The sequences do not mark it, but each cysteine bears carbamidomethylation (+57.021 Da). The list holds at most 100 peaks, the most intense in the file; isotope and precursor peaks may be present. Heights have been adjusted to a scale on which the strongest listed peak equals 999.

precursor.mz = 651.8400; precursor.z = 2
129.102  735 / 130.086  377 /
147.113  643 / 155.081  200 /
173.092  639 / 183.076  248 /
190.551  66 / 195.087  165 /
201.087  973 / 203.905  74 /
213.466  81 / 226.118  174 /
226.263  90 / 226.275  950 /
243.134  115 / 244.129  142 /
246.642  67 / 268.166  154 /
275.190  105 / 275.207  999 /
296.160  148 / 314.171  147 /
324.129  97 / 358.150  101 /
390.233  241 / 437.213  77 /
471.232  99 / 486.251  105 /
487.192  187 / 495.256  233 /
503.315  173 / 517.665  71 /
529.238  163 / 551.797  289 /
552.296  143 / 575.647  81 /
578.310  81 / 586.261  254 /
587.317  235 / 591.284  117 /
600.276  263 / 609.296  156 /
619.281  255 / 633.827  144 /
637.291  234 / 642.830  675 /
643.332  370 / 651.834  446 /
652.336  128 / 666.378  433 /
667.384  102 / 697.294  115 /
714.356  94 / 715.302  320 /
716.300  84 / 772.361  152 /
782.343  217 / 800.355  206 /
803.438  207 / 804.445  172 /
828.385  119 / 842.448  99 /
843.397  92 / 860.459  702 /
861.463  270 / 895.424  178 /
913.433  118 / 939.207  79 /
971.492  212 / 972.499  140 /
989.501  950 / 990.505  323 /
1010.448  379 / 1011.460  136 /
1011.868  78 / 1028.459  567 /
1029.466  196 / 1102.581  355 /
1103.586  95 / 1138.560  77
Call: EAIEGHYIDKK
Probability: 99%
Precursor error: +3.0 ppm | Share of listed intensity explained: 81% | Bonds covered: 10 of 10 | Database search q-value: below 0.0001 | From protein: Small ribosomal subunit protein uS17 N-terminal domain-containing protein (CHLRE_12g514500v5, A8JHC3) | Protein positions: 47-57 | Measured neutral mass: 1301.665 Da | Order not shown by the fragments: none
Marked peaks: y1-H2O = 129.102 | y1-NH3 = 130.086 | y1 = 147.113 | a2 = 173.092 | b2-H2O = 183.076 | int GH = 195.087 | b2 = 201.087 | int IE = 243.134 | int DK = 244.129 | y2 = 275.207 | b3-H2O = 296.160 | b3 = 314.171 | int EGH = 324.129 | int GHY = 358.150 | y3 = 390.233 | int IEGH = 437.213 | int GHYI = 471.232 | y8-H2O^2 = 486.251 | int EGHY = 487.192 | y8^2 = 495.256 | y4 = 503.315 | int HYID = 529.238 | y9^2 = 551.797 | y9^2 13C = 552.296 | y10-H2O^2 = 578.310 | y10^2 = 587.317 | a6 = 609.296 | b6-H2O = 619.281 | b6 = 637.291 | precursor-H2O^2 = 642.830 | precursor-H2O^2 13C = 643.332 | precursor^2 = 651.834 | precursor^2 13C = 652.336 | y5 = 666.378 | y5 13C = 667.384 | a7 = 772.361 | b7-H2O = 782.343 | b7 = 800.355 | y6 = 803.438 | y6 13C = 804.445 | y7-H2O = 842.448 | y7 = 860.459 | y7 13C = 861.463 | b8-H2O = 895.424 | b8 = 913.433 | y8-H2O = 971.492 | y8-H2O 13C = 972.499 | y8 = 989.501 | y8 13C = 990.505 | b9-H2O = 1010.448 | b9-H2O 13C = 1011.460 | b9 = 1028.459 | b9 13C = 1029.466 | y9 = 1102.581 | y9 13C = 1103.586 | b10-H2O = 1138.560

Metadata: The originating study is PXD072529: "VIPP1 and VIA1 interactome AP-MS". Species in the dataset: Synechocystis sp. PCC 6803 and Chlamydomonas reinhardtii. Recorded for this sample: extract: co-immunoprecipitation eluate, in-gel trypsin digest. Protease for the digest: trypsin. Fragmentation by HCD.